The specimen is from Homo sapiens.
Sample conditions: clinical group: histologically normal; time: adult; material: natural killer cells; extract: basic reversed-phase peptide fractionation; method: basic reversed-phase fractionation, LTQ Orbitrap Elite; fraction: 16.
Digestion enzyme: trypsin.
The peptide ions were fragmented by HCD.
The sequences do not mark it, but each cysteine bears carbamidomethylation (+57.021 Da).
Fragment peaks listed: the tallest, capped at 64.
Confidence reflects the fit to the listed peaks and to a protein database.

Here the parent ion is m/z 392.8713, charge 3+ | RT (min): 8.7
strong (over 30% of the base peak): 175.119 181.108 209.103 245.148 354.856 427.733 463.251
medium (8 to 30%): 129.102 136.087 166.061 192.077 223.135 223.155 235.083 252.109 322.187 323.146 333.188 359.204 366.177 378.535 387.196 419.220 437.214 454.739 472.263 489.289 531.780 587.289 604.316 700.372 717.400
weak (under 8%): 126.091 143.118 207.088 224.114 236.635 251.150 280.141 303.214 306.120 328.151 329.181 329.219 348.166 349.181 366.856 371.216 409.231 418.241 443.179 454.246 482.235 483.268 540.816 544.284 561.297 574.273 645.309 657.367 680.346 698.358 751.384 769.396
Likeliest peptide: (carb)-AHAHLDTGRR
Certainty: 0.99
Other contenders: -
Precursor neutral mass: 1175.592 Da; Residues whose order the peaks leave open: T7-R9
What each peak is:
- 175.119: y1
- 181.108: internal HA-CO
- 209.103: internal HA
- 223.155: internal HL-CO
- 224.114: a2
- 236.635: y4-NH3(2+)
- 245.148: y4(2+)
- 251.150: internal HL
- 252.109: b2
- 322.187: internal AHL
- 323.146: b3
- 354.856: y9(3+)
- 359.204: y6(2+)
- 366.177: internal HLD
- 371.216: y3-NH3
- 387.196: precursor-NH3(3+)
- 419.220: y7-NH3(2+)
- 427.733: y7(2+)
- 437.214: internal AHLD
- 454.246: y8-H2O(2+)
- 454.739: y8-NH3(2+)
- 463.251: y8(2+)
- 472.263: y4-NH3
- 489.289: y4
- 531.780: y9(2+)
- 587.289: y5-NH3
- 604.316: y5
- 700.372: y6-NH3
- 717.400: y6